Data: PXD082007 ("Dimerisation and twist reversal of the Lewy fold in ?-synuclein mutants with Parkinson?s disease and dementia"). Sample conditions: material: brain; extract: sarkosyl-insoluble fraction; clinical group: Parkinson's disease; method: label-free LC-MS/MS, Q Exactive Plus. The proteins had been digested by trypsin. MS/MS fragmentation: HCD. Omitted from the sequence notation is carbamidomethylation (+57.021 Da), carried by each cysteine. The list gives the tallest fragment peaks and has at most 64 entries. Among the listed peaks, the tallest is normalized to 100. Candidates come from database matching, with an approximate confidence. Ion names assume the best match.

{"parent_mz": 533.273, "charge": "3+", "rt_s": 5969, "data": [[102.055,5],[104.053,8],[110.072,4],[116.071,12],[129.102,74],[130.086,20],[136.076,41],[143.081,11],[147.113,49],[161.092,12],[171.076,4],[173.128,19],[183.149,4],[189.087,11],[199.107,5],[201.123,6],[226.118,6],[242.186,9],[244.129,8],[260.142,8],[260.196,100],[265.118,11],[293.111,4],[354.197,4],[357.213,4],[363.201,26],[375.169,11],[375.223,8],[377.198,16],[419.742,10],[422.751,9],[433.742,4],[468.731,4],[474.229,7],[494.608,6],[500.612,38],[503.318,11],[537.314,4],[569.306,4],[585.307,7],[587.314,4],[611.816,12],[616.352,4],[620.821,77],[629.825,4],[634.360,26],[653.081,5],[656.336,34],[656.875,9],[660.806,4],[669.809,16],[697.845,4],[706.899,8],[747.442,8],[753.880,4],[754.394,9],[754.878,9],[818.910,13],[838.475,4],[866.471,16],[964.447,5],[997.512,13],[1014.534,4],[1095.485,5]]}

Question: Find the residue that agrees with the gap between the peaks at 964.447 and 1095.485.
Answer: Subtraction gives 131.038, which matches the residue mass of methionine (M) (131.040).

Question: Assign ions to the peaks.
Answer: {"147.113": "y1+ +K", "260.196": "y2+ +I", "375.223": "y3+ +D", "503.318": "y4+ +K", "634.360": "y5+ +M", "747.442": "y6+ +L", "422.751": "y7++ +P", "189.087": "b2+ +ST", "474.229": "b4+ +ER", "587.314": "b5+ +L", "964.447": "b8+ +S[Phospho]PL", "1095.485": "b9+ +M", "669.809": "b11++ +KD", "129.102": "y1-H2O+", "130.086": "y1-NH3+", "242.186": "y2-H2O+", "357.213": "y3-H2O+", "616.352": "y5-H2O+", "706.899": "y12-H3PO4++", "171.076": "b2-H2O+", "569.306": "b5-H2O+", "656.336": "b6-H3PO4+", "377.198": "b7-H3PO4++", "866.471": "b8-H3PO4+", "433.742": "b8-H3PO4++", "997.512": "b9-H3PO4+", "620.821": "b11-H3PO4++", "660.806": "b11-H2O++", "161.092": "a2+", "500.612": "p-H3PO4+++", "244.129": "int(KD)", "260.142": "int(MK)", "375.169": "int(MKD)", "585.307": "int(PLMKD)", "102.055": "immonium E", "104.053": "immonium M"}

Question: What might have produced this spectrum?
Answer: STERLS[Phospho]PLMKDIK [0.98]

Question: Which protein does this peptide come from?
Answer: Leucine-rich repeat-containing protein 7 (LRRC7, Q96NW7), residues 928 to 940.

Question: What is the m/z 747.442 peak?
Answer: m/z 747.442 is assigned as y6+, that is, the last 6 residues (LMKDIK), charge 1+.